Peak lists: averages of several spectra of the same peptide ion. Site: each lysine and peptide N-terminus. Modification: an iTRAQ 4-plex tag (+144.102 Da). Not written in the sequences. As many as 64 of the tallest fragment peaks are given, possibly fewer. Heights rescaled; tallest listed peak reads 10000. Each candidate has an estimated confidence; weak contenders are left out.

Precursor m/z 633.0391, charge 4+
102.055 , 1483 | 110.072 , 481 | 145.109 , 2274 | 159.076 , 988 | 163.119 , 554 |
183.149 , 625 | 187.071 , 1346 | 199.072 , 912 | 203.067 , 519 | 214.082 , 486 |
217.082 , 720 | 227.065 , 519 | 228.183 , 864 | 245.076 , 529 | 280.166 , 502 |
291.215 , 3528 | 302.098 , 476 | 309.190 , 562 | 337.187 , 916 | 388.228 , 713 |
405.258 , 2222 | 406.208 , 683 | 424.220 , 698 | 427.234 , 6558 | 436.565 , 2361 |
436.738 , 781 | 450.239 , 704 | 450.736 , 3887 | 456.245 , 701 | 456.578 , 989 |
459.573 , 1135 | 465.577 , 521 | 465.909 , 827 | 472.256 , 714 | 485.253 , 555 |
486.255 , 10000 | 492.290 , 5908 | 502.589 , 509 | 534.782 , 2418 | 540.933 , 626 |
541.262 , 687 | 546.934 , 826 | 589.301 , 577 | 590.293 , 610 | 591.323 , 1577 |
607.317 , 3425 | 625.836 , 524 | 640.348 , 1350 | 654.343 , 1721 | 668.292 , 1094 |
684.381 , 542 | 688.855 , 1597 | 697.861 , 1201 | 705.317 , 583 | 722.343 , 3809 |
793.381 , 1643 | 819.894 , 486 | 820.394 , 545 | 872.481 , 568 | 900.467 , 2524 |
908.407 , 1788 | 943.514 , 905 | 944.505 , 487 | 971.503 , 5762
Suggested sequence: TARPNSEAPLS(+79.97)GSEDADDSNK - 95%
Modified residues: phosphorylation on S11; Elemental formula: C93[13C]6H162N29[15N]2O44P; Bonds covered: 11 of 20; Protein match: Eukaryotic translation initiation factor 5B (Eif5b, Q05D44)
Fragment assignments:
b(8) 2+	486.255
y(3)	492.290
b(8)	971.503
b(7) 2+	450.736
y(5)	722.343
y(1)	291.215
y(4)	607.317
b(7)	900.467
b(9) 2+	534.782
intact tag	145.109
y(2)	405.258
y(7)	908.407
b(12)-H3PO4 2+	654.343
y(6)	793.381
b(10) 2+	591.323
Imm-E	102.055
int. DA	187.071
b(13)-H3PO4 2+	697.861
int. DA-CO	159.076
int. SE-H2O	199.072
a(8)	943.514
int. SE	217.082
y(2)-NH3	388.228
y(4)-NH3	590.293
y(5)-NH3	705.317
y(4)-H2O	589.301
a(7)	872.481
b(15)-H3PO4 2+ isotope	820.394
int. ED	245.076
b(11)-H3PO4 2+	625.836
int. DS	203.067
int. ED-H2O	227.065
a(8) isotope	944.505
b(15)-H3PO4 2+	819.894
int. DAD	302.098

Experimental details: The specimen is from Mus musculus. Precursor fragmentation: HCD.